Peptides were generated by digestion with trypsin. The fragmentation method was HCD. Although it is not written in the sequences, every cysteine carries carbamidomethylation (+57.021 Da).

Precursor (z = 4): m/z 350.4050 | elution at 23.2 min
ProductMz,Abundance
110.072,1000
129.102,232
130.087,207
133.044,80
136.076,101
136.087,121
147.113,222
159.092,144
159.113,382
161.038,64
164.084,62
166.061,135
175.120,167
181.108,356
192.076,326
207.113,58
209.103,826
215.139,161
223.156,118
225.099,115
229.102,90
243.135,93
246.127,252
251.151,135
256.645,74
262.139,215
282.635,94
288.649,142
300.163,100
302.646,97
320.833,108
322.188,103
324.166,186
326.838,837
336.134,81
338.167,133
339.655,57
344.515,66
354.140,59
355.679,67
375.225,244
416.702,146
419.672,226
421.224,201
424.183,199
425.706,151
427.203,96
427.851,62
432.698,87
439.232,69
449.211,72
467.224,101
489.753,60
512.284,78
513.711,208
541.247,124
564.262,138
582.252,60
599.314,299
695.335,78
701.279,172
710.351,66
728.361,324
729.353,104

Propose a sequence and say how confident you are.
- VCISTHCHNDR (confident)

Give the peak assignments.
175.120 is y1 | 541.247 is y4 | 701.279 is y5 | 419.672 is y6(2+) | 513.711 is y8(2+) | 110.072 is immonium H | 133.044 is immonium C(cam)